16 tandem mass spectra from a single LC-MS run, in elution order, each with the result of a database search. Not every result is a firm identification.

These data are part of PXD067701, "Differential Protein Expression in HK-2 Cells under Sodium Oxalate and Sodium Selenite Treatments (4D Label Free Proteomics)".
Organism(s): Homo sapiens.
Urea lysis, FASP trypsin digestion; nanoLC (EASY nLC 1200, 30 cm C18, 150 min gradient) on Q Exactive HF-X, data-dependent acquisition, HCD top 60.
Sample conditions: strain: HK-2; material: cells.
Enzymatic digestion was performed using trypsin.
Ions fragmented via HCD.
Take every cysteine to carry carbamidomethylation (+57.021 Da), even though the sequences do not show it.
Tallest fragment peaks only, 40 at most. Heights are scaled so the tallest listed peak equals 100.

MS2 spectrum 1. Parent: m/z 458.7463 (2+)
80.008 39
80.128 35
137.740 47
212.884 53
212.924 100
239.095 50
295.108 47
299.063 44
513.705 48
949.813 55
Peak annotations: [(295.108, "b2 +MY")]
Sequence: MYRVYGK [60%]

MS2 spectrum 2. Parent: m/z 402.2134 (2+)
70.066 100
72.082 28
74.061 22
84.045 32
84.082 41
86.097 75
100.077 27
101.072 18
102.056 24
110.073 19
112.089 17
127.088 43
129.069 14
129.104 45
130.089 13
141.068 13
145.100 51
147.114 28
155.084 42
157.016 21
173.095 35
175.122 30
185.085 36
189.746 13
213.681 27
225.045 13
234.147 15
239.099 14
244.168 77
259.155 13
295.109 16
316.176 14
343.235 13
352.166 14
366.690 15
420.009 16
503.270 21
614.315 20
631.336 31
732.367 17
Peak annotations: [(147.114, "y1 +K"), (244.168, "y2 +P"), (343.235, "y3 +V"), (503.270, "y4 +C"), (631.336, "y5 +Q"), (732.367, "y6 +T"), (366.690, "y6++"), (173.095, "b2 +AT"), (129.104, "y1-H2O"), (130.089, "y1-NH3"), (155.084, "b2-H2O"), (145.100, "a2"), (70.066, "immonium P"), (72.082, "immonium V"), (74.061, "immonium T"), (84.045, "immonium Q-NH3"), (84.082, "immonium K-NH3"), (101.072, "immonium Q")]
Sequence: ATQCVPK [99%]
Modifications: only the fixed ones
Cleavages seen: 6 of 6
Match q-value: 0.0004
Taxon: Homo sapiens
Order taken from the database: none

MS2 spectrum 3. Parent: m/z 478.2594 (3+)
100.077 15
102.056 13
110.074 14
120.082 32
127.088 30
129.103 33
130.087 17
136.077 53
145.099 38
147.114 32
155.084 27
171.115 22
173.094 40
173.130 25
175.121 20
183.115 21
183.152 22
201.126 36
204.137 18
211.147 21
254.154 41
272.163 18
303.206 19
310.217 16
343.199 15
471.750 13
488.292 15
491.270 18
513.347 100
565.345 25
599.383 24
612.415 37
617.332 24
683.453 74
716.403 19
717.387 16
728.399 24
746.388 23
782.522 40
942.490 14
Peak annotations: [(175.121, "y1 +R"), (488.292, "y4 +ELA"), (617.332, "y5 +E"), (716.403, "y6 +V"), (942.490, "y8 +PE"), (471.750, "y8++"), (155.084, "b2 +GP"), (491.270, "b6"), (127.088, "a2"), (102.056, "immonium E")]
Sequence: GPPAPAPEVEELAR [90%]
Modifications: none
Cleavages seen: 6 of 13
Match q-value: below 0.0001
Taxon: Homo sapiens
Order taken from the database: G1-P2, P3-A6, P7-E8, E11-A13

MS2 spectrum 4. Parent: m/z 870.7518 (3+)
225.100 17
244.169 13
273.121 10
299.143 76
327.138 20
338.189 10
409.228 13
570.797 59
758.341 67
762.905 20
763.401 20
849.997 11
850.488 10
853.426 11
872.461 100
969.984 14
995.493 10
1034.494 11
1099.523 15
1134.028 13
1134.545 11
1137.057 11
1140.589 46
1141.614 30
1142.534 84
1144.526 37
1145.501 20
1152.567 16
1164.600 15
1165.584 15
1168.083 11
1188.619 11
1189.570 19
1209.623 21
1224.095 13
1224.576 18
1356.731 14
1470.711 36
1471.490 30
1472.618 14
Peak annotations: [(1140.589, "y9"), (570.797, "y9++"), (762.905, "y12++ +LRD"), (969.984, "y16++"), (1034.494, "y17++ +E"), (1142.534, "y19++ +SE"), (1224.095, "y20++ +Y"), (327.138, "b2 +YY"), (1134.028, "y19-NH3++"), (299.143, "a2"), (763.401, "y12++ M+1")]
Sequence: YYSEEAEVDLRDPGRDYELYK [90%]
Modifications: none
Cleavages seen: 6 of 20
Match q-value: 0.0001
Taxon: Homo sapiens
Order taken from the database: S3-E4, A6-D9, L10-D12, P13-K21

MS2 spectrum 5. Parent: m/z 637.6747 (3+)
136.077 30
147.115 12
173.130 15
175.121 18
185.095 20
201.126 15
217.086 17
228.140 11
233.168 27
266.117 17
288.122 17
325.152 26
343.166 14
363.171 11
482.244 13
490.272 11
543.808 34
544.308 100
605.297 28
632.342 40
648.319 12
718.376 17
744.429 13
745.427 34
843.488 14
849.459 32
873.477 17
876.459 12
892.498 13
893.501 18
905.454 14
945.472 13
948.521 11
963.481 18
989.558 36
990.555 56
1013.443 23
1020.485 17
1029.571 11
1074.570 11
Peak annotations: [(175.121, "y1 +R"), (490.272, "y4 +DSI"), (605.297, "y5 +D"), (718.376, "y6 +I"), (876.459, "y8 +GT"), (963.481, "y9 +S"), (482.244, "y9++"), (849.459, "b8"), (948.521, "b9 +V"), (945.472, "y9-H2O"), (1074.570, "b11-H2O"), (343.166, "int(GGEV)")]
Sequence: ILHIEGGEVSGTIDDSIR [90%]
Modifications: none
Cleavages seen: 7 of 17
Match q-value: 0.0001
Taxon: Homo sapiens
Order taken from the database: I1-E8, G11-T12, D15-I17

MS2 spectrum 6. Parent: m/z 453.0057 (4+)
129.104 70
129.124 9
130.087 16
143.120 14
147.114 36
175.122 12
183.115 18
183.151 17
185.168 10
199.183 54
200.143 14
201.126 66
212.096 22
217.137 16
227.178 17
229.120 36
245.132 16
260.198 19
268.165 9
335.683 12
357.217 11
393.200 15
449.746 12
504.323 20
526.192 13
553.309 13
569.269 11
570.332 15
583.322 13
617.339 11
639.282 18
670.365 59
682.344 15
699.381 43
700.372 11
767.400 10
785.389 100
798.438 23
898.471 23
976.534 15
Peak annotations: [(147.114, "y1 +K"), (260.198, "y2 +I"), (583.322, "y5 +EGH"), (670.365, "y6 +S"), (335.683, "y6++"), (785.389, "y7 +D"), (393.200, "y7++"), (898.471, "y8 +L"), (449.746, "y8++"), (229.120, "b2 +DL"), (357.217, "b3 +K"), (699.381, "b6 +LDN"), (798.438, "b7 +V"), (570.332, "b10++ +LLD"), (129.104, "y1-H2O"), (130.087, "y1-NH3"), (682.344, "b6-NH3"), (201.126, "a2"), (199.183, "int(LL-CO)"), (227.178, "int(LL)")]
Sequence: DLKLDNVLLDSEGHIK [99%]
Modifications: none
Cleavages seen: 10 of 15
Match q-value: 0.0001
Taxon: Homo sapiens
Order taken from the database: D1-L2, L4-N6, E12-H14

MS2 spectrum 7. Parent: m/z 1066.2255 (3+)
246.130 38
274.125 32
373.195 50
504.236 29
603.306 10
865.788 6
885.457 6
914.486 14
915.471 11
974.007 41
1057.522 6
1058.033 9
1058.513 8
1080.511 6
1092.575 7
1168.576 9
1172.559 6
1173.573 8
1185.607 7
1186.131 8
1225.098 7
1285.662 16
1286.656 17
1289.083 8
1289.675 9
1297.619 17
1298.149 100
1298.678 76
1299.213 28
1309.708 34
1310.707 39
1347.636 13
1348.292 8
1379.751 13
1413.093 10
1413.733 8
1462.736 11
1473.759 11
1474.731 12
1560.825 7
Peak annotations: [(914.486, "y7"), (1309.708, "y11"), (274.125, "b2 +CI"), (373.195, "b3 +V"), (504.236, "b4 +M"), (603.306, "b5 +V"), (246.130, "a2"), (1310.707, "y11 M+1")]
Sequence: CIVMVPQWGTHQTVHLPGQLPQHEYLK [90%]
Modifications: only the fixed ones
Cleavages seen: 6 of 26
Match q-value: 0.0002
Taxon: Homo sapiens
Order taken from the database: C1-I2, P6-L16, P17-L20, P21-K27

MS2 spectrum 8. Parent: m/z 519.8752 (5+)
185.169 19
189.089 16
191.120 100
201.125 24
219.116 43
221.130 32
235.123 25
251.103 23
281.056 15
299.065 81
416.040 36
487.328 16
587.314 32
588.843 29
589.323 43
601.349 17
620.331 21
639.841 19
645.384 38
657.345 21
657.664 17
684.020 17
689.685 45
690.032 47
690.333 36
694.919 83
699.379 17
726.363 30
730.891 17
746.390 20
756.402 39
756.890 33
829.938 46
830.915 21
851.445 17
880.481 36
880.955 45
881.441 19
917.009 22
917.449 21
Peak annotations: [(726.363, "y6"), (851.445, "y14++"), (689.685, "y17+++ +PHM"), (746.390, "y19+++ +GL"), (657.345, "y11-H2O++")]
Sequence: AVSTGLPHMIQELQNHIHDEGLR [60%]

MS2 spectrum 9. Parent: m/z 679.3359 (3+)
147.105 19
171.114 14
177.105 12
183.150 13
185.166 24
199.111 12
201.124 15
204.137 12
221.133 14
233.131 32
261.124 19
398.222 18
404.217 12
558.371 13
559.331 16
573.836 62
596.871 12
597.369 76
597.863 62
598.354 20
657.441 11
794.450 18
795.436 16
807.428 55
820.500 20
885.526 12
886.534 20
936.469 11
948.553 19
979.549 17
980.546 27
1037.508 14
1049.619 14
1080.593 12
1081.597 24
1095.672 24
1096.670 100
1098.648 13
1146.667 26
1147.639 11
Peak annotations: [(807.428, "y6"), (404.217, "y6++"), (936.469, "y7 +E"), (1037.508, "y8 +T")]
Sequence: EEENVGIDITEPLYMQR [60%]

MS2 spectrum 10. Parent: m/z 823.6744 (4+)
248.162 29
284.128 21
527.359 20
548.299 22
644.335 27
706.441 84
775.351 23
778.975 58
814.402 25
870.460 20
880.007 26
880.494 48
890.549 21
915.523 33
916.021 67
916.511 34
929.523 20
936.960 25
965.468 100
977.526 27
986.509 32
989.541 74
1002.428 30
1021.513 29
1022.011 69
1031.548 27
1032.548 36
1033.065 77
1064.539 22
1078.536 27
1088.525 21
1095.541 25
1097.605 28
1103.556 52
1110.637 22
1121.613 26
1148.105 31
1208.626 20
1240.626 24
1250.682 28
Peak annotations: [(548.299, "y4"), (1103.556, "y9"), (1240.626, "y10 +H"), (936.960, "y16++"), (965.468, "y17++ +G"), (1022.011, "y18++ +L"), (1078.536, "y19++ +L"), (1208.626, "y21++ +LF"), (775.351, "b7")]
Sequence: QESYLGPTLFLLGGNSQFVHPSHHPEIMR [90%]
Modifications: none
Cleavages seen: 9 of 28
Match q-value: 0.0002
Taxon: Homo sapiens
Order taken from the database: Q1-P7, L9-F10, G14-V19, P21-P25, E26-R29

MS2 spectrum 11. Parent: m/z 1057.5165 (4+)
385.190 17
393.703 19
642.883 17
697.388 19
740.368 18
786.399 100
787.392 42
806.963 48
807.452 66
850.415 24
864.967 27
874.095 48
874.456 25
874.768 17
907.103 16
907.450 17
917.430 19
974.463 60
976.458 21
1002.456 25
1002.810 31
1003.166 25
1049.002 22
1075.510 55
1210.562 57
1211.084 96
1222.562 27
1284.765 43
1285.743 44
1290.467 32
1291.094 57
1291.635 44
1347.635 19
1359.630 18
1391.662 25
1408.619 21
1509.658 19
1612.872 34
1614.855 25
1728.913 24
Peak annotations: [(786.399, "y6"), (393.703, "y6++"), (917.430, "y7 +M"), (974.463, "y8 +G"), (1075.510, "y9 +T"), (1222.562, "y10 +F"), (1408.619, "y12 +GE"), (1509.658, "y13 +T"), (385.190, "b6++"), (1347.635, "b12-H2O")]
Sequence: EKERPEISPPSDFEHTIHVGFDAVTGEFTGMPEQWAR [60%]

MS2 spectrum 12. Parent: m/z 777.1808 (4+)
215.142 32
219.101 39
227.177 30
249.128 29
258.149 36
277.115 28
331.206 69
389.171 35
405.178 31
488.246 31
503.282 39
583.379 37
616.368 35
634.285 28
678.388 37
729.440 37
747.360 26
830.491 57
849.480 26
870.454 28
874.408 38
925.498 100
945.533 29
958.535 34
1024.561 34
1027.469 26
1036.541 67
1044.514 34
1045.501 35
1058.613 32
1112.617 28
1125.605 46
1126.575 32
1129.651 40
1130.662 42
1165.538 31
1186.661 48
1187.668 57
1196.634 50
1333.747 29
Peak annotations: [(678.388, "y6"), (227.177, "b2 +IL")]
Sequence: ILITQEKPSAEFITLNDCLQLAYLPSK [60%]

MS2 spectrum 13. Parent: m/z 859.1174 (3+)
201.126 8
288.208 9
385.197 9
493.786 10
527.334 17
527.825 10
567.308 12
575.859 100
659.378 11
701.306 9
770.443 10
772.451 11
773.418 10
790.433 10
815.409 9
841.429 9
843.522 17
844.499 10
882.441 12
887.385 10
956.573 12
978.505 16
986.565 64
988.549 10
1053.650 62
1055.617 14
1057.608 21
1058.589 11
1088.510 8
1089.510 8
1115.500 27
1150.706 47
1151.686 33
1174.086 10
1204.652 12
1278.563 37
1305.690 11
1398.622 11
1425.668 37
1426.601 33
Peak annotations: [(659.378, "y5"), (843.522, "y7 +AI"), (956.573, "y8 +L"), (1053.650, "y9 +P"), (527.334, "y9++"), (1150.706, "y10 +P"), (575.859, "y10++"), (701.306, "b6"), (887.385, "b7 +W"), (1115.500, "b9 +LD"), (1278.563, "b10 +Y")]
Sequence: FSEAEHWLDYFPPLAIQDLKR [90%]
Modifications: none
Cleavages seen: 9 of 20
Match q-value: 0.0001
Taxon: Homo sapiens
Order taken from the database: F1-H6, L8-D9, A15-I16, Q17-R21

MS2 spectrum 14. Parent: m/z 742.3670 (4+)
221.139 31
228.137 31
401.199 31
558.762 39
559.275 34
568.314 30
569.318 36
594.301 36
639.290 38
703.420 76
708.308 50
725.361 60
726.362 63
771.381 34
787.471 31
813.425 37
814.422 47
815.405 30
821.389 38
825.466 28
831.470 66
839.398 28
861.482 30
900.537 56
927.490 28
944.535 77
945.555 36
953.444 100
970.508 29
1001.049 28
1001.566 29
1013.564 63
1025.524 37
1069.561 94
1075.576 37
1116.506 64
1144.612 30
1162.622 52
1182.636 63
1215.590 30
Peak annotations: [(831.470, "y7"), (944.535, "y8 +L"), (1075.576, "y9 +M"), (1162.622, "y10 +S"), (639.290, "b6"), (839.398, "b8 +SL"), (953.444, "b9 +N"), (1116.506, "b10 +Y"), (558.762, "b10++"), (1215.590, "b11 +V"), (814.422, "y7-NH3"), (1144.612, "y10-H2O"), (708.308, "b7-H2O"), (821.389, "b8-H2O")]
Sequence: DHSVAESLNYVASWNMSMLQTQDLVK [90%]
Modifications: none
Cleavages seen: 9 of 25
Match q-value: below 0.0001
Taxon: Homo sapiens
Order taken from the database: D1-E6, S7-L8, A12-M16, Q20-K26

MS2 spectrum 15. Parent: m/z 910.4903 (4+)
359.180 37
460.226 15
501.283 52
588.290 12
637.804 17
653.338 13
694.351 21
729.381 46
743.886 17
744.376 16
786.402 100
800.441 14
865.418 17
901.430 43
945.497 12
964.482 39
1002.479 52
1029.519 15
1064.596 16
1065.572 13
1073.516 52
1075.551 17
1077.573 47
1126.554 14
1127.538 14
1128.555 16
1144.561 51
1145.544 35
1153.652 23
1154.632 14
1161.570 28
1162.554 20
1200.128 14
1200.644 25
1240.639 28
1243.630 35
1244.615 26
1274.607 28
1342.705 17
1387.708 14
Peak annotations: [(1153.652, "y10"), (1200.128, "y22++"), (800.441, "y22+++"), (653.338, "b6"), (865.418, "b8 +PD"), (964.482, "b9 +V"), (1077.573, "b10 +L"), (1240.639, "b11 +Y"), (1144.561, "b21++"), (1243.630, "b23++ +VV")]
Sequence: SLSHIDPDVLYPSLNVTSFDSVVPEKLDDLVPK [60%]

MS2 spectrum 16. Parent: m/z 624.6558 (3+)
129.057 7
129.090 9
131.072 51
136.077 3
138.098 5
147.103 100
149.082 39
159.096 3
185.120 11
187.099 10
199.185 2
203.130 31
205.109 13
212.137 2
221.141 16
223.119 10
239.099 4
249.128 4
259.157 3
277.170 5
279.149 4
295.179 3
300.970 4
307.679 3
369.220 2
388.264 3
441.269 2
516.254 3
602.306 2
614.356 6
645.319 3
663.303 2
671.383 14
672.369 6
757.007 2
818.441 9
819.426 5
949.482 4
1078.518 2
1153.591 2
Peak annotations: [(259.157, "y5++"), (614.356, "y6 +P"), (307.679, "y6++"), (671.383, "y7 +G"), (818.441, "y8 +F"), (949.482, "y9 +M"), (1078.518, "y10 +E"), (516.254, "b5-H2O"), (663.303, "b6-H2O"), (249.128, "a2")]
Sequence: EFIGSFLEMFGPEGALK [90%]
Modifications: none
Cleavages seen: 6 of 16
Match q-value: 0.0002
Taxon: Homo sapiens
Order taken from the database: E1-L7, E13-K17